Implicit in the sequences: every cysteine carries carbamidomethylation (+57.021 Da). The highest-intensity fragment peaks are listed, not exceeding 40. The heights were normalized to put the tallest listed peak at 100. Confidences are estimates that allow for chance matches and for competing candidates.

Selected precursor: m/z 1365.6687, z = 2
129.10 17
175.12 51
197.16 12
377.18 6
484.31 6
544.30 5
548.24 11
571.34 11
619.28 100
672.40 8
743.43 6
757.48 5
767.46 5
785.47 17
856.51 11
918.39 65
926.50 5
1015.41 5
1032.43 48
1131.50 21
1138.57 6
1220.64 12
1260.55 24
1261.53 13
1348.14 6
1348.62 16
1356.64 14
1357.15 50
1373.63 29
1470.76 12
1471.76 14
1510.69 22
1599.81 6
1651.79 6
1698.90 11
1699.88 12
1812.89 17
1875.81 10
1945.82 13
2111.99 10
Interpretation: KIEISTIASNYHLEVNPSDAGNSDR
Estimated probability: 99%
Competing matches: none in contention
Formula: C115H184N34O43
Theoretical neutral mass: 2729.3257 Da
Precursor error: -1.0 ppm
Intensity explained: 72%
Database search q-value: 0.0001
Source protein: Replication factor C subunit 3 (RFC3, P40938)
Protein positions: 81-105
Species: Homo sapiens
Measured neutral mass: 2729.323 Da
Order taken from the database: K1-I4, S9-Y11, P17-D19, G21-N22, S23-D24
Assignments: 175.12 is y1, 377.18 is y3, 548.24 is y5, 619.28 is y6, 918.39 is y9, 1032.43 is y10, 1131.50 is y11, 1260.55 is y12, 1373.63 is y13, 1510.69 is y14, 484.31 is b4, 571.34 is b5, 672.40 is b6, 785.47 is b7, 856.51 is b8, 1220.64 is b11, 1698.90 is b15, 1015.41 is y10-NH3, 767.46 is b7-H2O, 757.48 is a7, 1357.15 is precursor-NH3^2

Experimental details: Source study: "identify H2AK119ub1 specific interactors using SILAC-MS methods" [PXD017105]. The sample was prepared from Homo sapiens. Sample conditions: strain: HEK293T; material: nuclear extract pull-down; extract: mononucleosome pull-down, in-gel digest; bait: H2AK119ub1 mononucleosome and unmodified H2A mononucleosome mixed. Digestion of the proteins employed trypsin. Instrument and fragmentation method: Q Exactive, HCD.